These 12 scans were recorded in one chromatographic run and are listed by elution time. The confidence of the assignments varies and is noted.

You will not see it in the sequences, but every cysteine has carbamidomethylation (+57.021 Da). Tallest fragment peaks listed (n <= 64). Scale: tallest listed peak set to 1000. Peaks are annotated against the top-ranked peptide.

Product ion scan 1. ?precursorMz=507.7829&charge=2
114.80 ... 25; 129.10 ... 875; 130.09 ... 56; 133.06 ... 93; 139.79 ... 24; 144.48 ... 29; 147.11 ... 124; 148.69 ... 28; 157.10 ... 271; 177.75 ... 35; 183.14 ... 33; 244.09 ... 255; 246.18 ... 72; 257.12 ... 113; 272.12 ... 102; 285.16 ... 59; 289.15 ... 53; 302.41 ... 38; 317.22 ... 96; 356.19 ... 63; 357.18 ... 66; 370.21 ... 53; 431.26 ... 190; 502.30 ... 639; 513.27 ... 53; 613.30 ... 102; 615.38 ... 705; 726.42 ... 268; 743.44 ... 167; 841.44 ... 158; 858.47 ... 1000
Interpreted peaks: 147.11 = y1 +K, 246.18 = y2 +V, 317.22 = y3 +A, 431.26 = y4 +N, 502.30 = y5 +A, 615.38 = y6 +L, 743.44 = y7 +Q, 858.47 = y8 +D, 157.10 = b2 +GV, 272.12 = b3 +D, 513.27 = b5 +QL, 130.09 = y1-NH3, 726.42 = y7-NH3, 841.44 = y8-NH3, 129.10 = a2, 244.09 = int. DQ, 257.12 = int. ANA, 356.19 = int. ANAV, 357.18 = int. DQL, 370.21 = int. LANA
Candidate sequences:
1. GVDQLANAVK 99%
Monoisotopic mass: 1013.5506 Da | Residues whose order the peaks leave open: G1-V2

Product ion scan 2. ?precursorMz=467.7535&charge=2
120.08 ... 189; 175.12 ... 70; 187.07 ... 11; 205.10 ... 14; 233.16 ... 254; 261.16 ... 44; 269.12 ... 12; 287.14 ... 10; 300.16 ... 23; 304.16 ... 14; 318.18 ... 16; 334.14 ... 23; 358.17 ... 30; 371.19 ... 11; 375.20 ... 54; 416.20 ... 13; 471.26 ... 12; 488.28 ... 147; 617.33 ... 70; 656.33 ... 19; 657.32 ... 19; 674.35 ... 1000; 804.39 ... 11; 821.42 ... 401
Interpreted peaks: 175.12 = y1 +R, 304.16 = y2 +E, 375.20 = y3 +A, 488.28 = y4 +I, 617.33 = y5 +E, 674.35 = y6 +G, 821.42 = y7 +F, 261.16 = b2 +LF, 318.18 = b3 +G, 287.14 = y2-NH3, 358.17 = y3-NH3, 471.26 = y4-NH3, 656.33 = y6-H2O, 657.32 = y6-NH3, 804.39 = y7-NH3, 233.16 = a2, 187.07 = int. GE, 205.10 = int. FG, 300.16 = int. GEI, 334.14 = int. FGE, 371.19 = int. GEIA, 120.08 = immonium F
Candidate sequences:
1. LFGEIAER 99%
Monoisotopic mass: 933.4920 Da | Residues whose order the peaks leave open: none

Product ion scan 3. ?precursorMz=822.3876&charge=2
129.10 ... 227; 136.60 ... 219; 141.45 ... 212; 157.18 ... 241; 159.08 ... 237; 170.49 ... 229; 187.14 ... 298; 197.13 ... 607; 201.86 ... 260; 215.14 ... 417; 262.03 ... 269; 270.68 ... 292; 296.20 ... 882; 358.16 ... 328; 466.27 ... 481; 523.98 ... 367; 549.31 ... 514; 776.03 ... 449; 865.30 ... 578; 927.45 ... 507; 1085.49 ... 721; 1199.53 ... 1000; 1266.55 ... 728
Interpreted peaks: 466.27 = y4, 1085.49 = y9, 1199.53 = y10 +N, 215.14 = b2 +LT, 129.10 = y1-H2O, 197.13 = b2-H2O, 296.20 = b3-H2O, 187.14 = a2, 358.16 = int. DEI
Candidate sequences:
1. LTVMNDDEIM[Oxidation]TFAK 90%
Monoisotopic mass: 1642.7582 Da | Residues whose order the peaks leave open: L1-T2, V3-M4, D6-M10, T11-K14

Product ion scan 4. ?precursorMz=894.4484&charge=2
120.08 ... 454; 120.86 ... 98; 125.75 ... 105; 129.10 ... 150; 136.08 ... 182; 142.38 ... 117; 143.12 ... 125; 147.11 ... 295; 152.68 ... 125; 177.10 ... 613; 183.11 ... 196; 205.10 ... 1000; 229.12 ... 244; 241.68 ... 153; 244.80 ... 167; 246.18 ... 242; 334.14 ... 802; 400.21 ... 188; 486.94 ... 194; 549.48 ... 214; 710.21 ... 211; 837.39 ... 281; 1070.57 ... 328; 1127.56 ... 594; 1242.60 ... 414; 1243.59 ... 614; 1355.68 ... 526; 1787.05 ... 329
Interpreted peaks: 147.11 = y1 +K, 246.18 = y2 +V, 1242.60 = y11, 1355.68 = y12 +L, 205.10 = b2 +GF, 334.14 = b3 +E, 129.10 = y1-H2O, 177.10 = a2, 229.12 = int. EV, 120.08 = immonium F
Candidate sequences:
1. GFEVLDGTSFNEFVVK 99%
Monoisotopic mass: 1786.8778 Da | Residues whose order the peaks leave open: G1-F2, D6-V14

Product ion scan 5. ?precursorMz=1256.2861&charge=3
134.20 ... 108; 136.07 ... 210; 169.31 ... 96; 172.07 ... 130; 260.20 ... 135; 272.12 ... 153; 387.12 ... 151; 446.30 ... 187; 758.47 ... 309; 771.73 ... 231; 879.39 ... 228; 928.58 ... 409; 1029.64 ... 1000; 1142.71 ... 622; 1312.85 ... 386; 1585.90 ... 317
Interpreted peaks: 260.20 = y2 +IK, 446.30 = y4 +SV, 758.47 = y7 +QLA, 928.58 = y9 +GI, 1029.64 = y10 +T, 1142.71 = y11 +L, 1585.90 = y16, 172.07 = b2 +GN, 136.07 = immonium Y
Candidate sequences:
1. GNYNLGGEQSGHIVMMDYNTTGDGLLTGIQLASVIK 60%

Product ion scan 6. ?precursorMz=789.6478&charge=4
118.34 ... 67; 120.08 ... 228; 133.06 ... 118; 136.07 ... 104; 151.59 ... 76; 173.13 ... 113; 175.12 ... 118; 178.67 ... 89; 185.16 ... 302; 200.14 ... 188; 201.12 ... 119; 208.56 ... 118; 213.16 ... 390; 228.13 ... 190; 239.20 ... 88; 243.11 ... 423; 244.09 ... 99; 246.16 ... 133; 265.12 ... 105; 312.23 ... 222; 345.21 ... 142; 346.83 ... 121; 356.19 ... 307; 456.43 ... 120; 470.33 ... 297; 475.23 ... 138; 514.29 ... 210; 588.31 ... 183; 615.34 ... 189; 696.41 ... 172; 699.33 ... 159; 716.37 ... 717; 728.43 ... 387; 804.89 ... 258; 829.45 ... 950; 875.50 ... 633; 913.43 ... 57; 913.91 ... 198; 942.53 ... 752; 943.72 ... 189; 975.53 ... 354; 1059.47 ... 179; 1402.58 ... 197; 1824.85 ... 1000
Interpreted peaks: 175.12 = y1 +R, 514.29 = y4 +PIE, 615.34 = y5 +T, 728.43 = y6 +I, 875.50 = y7 +F, 265.12 = b2 +TY, 804.89 = b14 2+, 1824.85 = b16 +TD, 120.08 = immonium F, 136.07 = immonium Y
Candidate sequences:
1. TYESHGDELVHQVITDLNQTFITPIER 90%
Monoisotopic mass: 3154.5571 Da | Residues whose order the peaks leave open: T1-Y2, E3-I14, T15-D16, L17-T20, P24-E26
Apparently also in the isolation window: NQILNLTTDNANILLQIDNAR [z=3] - 243.11 = b2, 246.16 = y2, 356.19 = b3, 475.23 = y4, 588.31 = y5, 716.37 = y6, 829.45 = y7, 942.53 = y8

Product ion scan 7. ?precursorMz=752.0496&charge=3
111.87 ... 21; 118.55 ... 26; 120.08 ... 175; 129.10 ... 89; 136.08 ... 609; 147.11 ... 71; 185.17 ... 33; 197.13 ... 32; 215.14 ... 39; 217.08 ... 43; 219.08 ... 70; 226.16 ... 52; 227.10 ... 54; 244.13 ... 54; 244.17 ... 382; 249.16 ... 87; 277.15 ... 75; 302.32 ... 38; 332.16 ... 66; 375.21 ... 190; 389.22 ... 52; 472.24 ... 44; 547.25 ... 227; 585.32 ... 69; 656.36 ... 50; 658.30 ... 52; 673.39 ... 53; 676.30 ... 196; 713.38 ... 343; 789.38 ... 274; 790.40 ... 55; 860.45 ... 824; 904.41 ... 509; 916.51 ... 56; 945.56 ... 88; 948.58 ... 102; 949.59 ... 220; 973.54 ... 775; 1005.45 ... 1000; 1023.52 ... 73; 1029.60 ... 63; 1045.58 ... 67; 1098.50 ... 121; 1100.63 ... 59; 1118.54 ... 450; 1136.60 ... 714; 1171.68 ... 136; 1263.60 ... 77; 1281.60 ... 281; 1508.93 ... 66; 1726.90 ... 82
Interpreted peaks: 147.11 = y1 +K, 244.17 = y2 +P, 375.21 = y3 +M, 547.25 = y5 +GD, 676.30 = y6 +E, 789.38 = y7 +L, 904.41 = y8 +D, 1005.45 = y9 +T, 1118.54 = y10 +L, 1281.60 = y11 +Y, 472.24 = b4, 585.32 = b5 +L, 656.36 = b6 +A, 713.38 = b7 +G, 860.45 = b8 +F, 973.54 = b9 +L, 1136.60 = b10 +Y, 129.10 = y1-H2O, 226.16 = y2-H2O, 1263.60 = y11-H2O, 227.10 = b2-NH3, 197.13 = int. LT-H2O, 215.14 = int. LT, 217.08 = int. TD, 249.16 = int. LY-CO, 277.15 = int. LY, 389.22 = int. LAGF, 120.08 = immonium F, 136.08 = immonium Y
Candidate sequences:
1. KDEVLAGFLYLTDLEGDMPK 99%
Monoisotopic mass: 2253.1239 Da | Residues whose order the peaks leave open: K1-V4, G16-D17

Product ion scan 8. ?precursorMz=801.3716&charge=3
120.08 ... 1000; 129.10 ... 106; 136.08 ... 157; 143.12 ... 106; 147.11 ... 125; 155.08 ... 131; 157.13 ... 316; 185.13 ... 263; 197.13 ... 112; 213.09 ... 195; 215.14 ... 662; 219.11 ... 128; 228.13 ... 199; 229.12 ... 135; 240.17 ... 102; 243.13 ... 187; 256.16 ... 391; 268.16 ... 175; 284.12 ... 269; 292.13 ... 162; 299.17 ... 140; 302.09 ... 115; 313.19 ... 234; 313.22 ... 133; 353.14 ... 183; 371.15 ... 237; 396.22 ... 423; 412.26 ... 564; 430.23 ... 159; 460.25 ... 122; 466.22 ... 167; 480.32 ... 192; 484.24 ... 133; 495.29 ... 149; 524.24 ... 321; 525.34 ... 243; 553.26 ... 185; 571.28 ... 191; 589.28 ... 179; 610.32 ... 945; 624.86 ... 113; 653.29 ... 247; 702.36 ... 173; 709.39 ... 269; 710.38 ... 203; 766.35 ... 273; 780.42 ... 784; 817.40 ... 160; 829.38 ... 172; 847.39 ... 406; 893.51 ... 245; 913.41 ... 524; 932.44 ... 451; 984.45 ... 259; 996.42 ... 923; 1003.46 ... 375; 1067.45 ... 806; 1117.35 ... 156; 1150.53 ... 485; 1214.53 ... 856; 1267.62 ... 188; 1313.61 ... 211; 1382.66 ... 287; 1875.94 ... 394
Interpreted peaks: 147.11 = y1 +K, 524.24 = y4 +TM[Oxidation]E, 653.29 = y5 +E, 766.35 = y6 +L, 996.42 = y8 +DD, 1067.45 = y9 +A, 1214.53 = y10 +F, 1313.61 = y11 +V, 243.13 = b2 +EI, 129.10 = y1-H2O, 589.28 = y5-CH4SO, 817.40 = y7-CH4SO, 1003.46 = y9-CH4SO, 1150.53 = y10-CH4SO, 215.14 = a2, 284.12 = int. PDA, 371.15 = int. PDAS, 484.24 = int. PDASI, 571.28 = int. PDASIS, 120.08 = immonium F
Candidate sequences:
1. EIPDASISFEVFADDLETM[Oxidation]EK 90%
Monoisotopic mass: 2401.0883 Da | Residues whose order the peaks leave open: E1-I2, P3-E10, T18-E20

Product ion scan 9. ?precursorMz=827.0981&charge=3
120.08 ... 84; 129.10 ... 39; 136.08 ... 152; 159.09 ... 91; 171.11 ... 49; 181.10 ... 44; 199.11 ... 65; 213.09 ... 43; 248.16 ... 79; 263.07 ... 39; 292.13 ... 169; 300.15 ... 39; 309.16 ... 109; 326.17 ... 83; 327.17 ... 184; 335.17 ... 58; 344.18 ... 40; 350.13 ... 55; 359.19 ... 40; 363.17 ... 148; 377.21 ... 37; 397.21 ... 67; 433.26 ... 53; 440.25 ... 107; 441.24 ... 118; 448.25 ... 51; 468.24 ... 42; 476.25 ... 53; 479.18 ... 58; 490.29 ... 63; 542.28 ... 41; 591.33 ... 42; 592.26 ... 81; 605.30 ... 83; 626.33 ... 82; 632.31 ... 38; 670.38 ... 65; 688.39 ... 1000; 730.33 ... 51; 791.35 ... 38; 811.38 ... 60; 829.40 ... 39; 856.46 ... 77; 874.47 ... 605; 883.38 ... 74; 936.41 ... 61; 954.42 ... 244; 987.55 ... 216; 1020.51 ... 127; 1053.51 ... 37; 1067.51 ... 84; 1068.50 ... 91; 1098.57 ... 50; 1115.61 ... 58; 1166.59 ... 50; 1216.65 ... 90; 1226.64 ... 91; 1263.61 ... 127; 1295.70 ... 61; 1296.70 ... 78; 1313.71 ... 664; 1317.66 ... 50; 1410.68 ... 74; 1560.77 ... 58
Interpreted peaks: 248.16 = y2 +TK, 377.21 = y3 +E, 490.29 = y4 +L, 591.33 = y5 +T, 688.39 = y6 +P, 874.47 = y7 +W, 987.55 = y8 +L, 1115.61 = y9 +Q, 1216.65 = y10 +T, 1313.71 = y11 +P, 856.46 = y15 2+, 292.13 = b3 +AGY, 363.17 = b4 +A, 476.25 = b5 +I, 605.30 = b6 +E, 883.38 = b8 +YD, 954.42 = b9 +A, 1067.51 = b10 +I, 1166.59 = b11 +V, 1263.61 = b12 +P, 129.10 = y1-H2O, 359.19 = y3-H2O, 670.38 = y6-H2O, 1098.57 = y9-NH3, 1295.70 = y11-H2O, 1296.70 = y11-NH3, 936.41 = b9-H2O, 335.17 = a4, 448.25 = a5, 171.11 = int. PT-CO, 181.10 = int. PT-H2O, 199.11 = int. PT, 300.15 = int. DAI, 309.16 = int. PTQ-H2O, 326.17 = int. TLE-H2O, 327.17 = int. PTQ, 344.18 = int. TLE, 350.13 = int. YDA, 440.25 = int. PTQL, 441.24 = int. PTLE, 479.18 = int. EYDA, 542.28 = int. PTLET, 626.33 = int. PTQLW, 136.08 = immonium Y, 159.09 = immonium W
Candidate sequences:
1. AGYAIEYDAIVPTQLWPTLETK 99%
Monoisotopic mass: 2478.2682 Da | Residues whose order the peaks leave open: A1-Y3, T21-K22

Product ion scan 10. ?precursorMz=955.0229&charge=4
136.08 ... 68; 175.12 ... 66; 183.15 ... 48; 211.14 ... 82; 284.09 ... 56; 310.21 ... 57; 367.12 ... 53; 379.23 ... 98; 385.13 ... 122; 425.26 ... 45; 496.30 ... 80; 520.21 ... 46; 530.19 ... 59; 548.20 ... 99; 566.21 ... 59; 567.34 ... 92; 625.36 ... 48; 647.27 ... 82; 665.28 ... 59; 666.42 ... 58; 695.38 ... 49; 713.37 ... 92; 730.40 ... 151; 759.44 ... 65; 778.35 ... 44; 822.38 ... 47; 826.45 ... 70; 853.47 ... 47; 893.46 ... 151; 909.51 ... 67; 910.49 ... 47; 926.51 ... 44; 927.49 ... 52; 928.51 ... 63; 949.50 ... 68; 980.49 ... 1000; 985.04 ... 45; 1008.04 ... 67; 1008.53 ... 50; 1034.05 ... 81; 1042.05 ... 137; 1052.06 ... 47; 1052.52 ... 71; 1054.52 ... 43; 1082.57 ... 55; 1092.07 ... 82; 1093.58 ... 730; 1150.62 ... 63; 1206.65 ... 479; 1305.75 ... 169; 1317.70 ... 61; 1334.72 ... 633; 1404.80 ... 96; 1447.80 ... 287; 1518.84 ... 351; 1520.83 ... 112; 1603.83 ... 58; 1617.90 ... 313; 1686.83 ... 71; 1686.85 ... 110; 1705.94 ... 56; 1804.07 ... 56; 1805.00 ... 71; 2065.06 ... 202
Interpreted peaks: 175.12 = y1 +R, 425.26 = y3 +LH, 496.30 = y4 +A, 567.34 = y5 +A, 730.40 = y6 +Y, 893.46 = y7 +Y, 980.49 = y8 +S, 1093.58 = y9 +I, 1206.65 = y10 +L, 1334.72 = y11 +Q, 1447.80 = y12 +L, 1518.84 = y13 +A, 1617.90 = y14 +V, 566.21 = b5, 665.28 = b6 +V, 713.37 = y6-NH3, 1317.70 = y11-NH3, 284.09 = b3-H2O, 385.13 = b4-H2O, 548.20 = b5-H2O, 647.27 = b6-H2O, 1686.85 = b15-H2O, 1042.05 = b19-H2O 2+, 183.15 = int. IP-CO, 211.14 = int. IP, 310.21 = int. VIP, 136.08 = immonium Y
Candidate sequences:
1. EGDTYVIPHVHELLTPLVSVVALQLISYYAALHR 99%
Monoisotopic mass: 3816.0614 Da | Residues whose order the peaks leave open: E1-Y5, I7-V20, L32-H33

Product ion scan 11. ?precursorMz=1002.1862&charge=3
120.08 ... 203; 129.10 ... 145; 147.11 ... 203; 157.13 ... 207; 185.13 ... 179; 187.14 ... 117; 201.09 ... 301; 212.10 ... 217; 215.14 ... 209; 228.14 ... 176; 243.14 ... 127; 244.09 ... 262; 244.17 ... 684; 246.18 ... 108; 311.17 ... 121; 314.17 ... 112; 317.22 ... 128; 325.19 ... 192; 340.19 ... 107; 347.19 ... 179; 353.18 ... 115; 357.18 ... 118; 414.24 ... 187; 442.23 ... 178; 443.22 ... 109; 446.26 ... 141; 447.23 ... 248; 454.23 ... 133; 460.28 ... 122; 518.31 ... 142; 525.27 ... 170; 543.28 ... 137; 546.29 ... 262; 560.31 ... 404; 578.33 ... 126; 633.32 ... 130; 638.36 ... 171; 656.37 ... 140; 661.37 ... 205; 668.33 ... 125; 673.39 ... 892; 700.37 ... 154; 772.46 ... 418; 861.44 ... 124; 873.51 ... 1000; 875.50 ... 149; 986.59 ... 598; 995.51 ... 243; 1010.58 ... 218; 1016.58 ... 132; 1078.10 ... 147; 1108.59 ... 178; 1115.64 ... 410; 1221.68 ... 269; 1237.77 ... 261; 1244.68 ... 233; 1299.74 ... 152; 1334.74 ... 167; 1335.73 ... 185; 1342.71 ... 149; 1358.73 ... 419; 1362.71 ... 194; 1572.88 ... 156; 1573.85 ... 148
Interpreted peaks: 147.11 = y1 +K, 246.18 = y2 +V, 317.22 = y3 +A, 446.26 = y4 +E, 560.31 = y5 +N, 673.39 = y6 +I, 772.46 = y7 +V, 873.51 = y8 +T, 986.59 = y9 +L, 1115.64 = y10 +E, 1244.68 = y11 +E, 1358.73 = y12 +N, 1572.88 = y14 +TI, 185.13 = b2 +AL, 447.23 = b4 +FD, 546.29 = b5 +V, 633.32 = b6 +S, 861.44 = b8 +LD, 129.10 = y1-H2O, 543.28 = y5-NH3, 656.37 = y6-NH3, 157.13 = a2, 187.14 = int. TI-CO, 201.09 = int. EA, 215.14 = int. TI, 228.14 = int. NL, 243.14 = int. LE, 244.09 = int. NE, 357.18 = int. NLE, 120.08 = immonium F
Candidate sequences:
1. ALFDVSLDTNNLETINEELTVINEAVK 99%
Monoisotopic mass: 3003.5288 Da | Residues whose order the peaks leave open: A1-L2, F3-D4, L7-D8, T9-E13, T14-I15

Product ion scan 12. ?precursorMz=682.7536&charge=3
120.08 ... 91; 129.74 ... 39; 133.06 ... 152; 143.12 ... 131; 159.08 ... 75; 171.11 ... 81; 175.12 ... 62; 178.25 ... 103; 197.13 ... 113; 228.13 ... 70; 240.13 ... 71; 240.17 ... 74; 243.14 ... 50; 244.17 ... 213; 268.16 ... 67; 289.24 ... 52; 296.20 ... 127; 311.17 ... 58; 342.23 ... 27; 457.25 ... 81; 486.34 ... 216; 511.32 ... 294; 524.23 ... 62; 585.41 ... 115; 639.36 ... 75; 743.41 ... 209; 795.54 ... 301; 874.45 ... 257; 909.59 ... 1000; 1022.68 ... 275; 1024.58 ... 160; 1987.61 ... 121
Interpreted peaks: 175.12 = y1 +R, 486.34 = y4 +VVI, 585.41 = y5 +V, 795.54 = y7 +LP, 909.59 = y8 +N, 1022.68 = y9 +L, 171.11 = b2 +GI, 1024.58 = b11, 240.13 = b3-H2O, 143.12 = a2, 197.13 = int. PV, 228.13 = int. NI, 296.20 = int. PVV
Candidate sequences:
1. GISLANAVANILNLPVVVIR 90%
Monoisotopic mass: 2045.2361 Da | Residues whose order the peaks leave open: G1-I2, S3-I11, L14-P15, V17-I19

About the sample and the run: Species of origin: Staphylococcus aureus. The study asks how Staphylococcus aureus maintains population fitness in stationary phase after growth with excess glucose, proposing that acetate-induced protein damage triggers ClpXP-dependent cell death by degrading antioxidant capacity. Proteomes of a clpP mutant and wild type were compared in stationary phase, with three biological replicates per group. Proteins were subjected to digestion with trypsin. Mass spectrometer used: Orbitrap Fusion Lumos.